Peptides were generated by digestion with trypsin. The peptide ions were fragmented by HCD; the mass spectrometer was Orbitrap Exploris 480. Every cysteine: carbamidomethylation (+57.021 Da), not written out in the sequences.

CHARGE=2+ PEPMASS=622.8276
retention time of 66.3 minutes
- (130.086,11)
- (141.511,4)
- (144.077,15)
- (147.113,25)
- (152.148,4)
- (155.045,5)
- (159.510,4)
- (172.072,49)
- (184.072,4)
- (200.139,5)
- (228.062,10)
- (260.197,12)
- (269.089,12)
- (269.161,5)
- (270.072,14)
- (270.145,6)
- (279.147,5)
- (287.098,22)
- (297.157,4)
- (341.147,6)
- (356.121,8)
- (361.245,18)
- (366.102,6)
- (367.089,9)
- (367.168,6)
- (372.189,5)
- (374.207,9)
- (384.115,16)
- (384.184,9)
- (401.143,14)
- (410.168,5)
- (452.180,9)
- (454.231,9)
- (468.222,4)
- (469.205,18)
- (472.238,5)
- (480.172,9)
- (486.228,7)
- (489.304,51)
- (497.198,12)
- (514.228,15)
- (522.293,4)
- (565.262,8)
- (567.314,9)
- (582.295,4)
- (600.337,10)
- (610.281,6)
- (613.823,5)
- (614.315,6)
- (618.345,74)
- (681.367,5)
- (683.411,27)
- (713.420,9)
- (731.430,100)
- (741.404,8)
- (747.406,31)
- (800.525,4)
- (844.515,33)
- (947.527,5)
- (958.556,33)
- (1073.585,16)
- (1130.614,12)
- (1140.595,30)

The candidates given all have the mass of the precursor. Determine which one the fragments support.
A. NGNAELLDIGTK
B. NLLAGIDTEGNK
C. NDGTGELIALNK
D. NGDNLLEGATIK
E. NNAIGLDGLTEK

D, peptide NGDNLLEGATIK.

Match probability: 99%
Fragment matches: y1-NH3 = 130.086; a2 = 144.077; y1 = 147.113; b2-NH3 = 155.045; b2 = 172.072; y2 = 260.197; b3-H2O = 269.089; b3-NH3 = 270.072; b3 = 287.098; y3 = 361.245; b4-NH3 = 384.115; b4 = 401.143; a5 = 486.228; y5 = 489.304; b5-NH3 = 497.198; b5 = 514.228; y6-H2O = 600.337; b6-NH3 = 610.281; precursor-H2O^2 = 613.823; precursor-NH3^2 = 614.315; y6 = 618.345; y7-H2O = 713.420; y7 = 731.430; y8 = 844.515; y9 = 958.556; y10 = 1073.585; y11 = 1130.614